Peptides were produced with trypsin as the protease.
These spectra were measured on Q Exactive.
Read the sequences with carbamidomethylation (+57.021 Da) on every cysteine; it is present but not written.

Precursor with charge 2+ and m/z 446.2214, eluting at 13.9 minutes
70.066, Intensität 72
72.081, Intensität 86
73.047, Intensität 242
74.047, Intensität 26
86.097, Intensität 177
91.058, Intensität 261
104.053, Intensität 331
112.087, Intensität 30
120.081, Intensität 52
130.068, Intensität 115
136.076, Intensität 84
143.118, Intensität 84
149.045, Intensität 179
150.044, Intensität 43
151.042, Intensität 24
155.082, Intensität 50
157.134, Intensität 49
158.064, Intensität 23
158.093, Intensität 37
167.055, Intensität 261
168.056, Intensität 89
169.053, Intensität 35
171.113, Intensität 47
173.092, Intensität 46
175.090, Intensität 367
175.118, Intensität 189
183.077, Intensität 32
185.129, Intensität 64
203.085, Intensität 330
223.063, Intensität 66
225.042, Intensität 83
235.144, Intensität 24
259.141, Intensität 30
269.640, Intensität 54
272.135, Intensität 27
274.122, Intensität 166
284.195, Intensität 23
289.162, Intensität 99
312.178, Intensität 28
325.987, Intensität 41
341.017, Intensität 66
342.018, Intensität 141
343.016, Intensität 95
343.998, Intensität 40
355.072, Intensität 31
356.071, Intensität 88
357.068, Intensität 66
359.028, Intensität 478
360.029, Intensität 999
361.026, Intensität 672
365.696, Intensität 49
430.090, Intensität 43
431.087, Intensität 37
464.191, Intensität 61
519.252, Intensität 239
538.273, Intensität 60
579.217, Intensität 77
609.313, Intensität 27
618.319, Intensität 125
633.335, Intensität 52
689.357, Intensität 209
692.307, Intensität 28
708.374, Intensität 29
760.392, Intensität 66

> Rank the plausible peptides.
MAAVTENR [very strong]

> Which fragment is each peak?
y1 (175.12) | y2 (289.16) | y4 (519.25) | y5 (618.32) | y6 (689.36) | y7 (760.39) | b2 (203.09) | b3 (274.12) | y1-NH3 (158.09) | y2-NH3 (272.14) | a2 (175.09) | imm. V (72.08) | imm. M (104.05) | imm. R-NH3 (112.09)

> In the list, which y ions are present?
y1, y2, y4, y5, y6 and y7.

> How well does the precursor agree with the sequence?
Calculation gives m/z 446.2213, hence an error of +0.3 ppm.

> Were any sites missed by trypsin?
Zero.

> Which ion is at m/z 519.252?
m/z 519.252 = y4; the last 4 residues (TENR), charge 1+.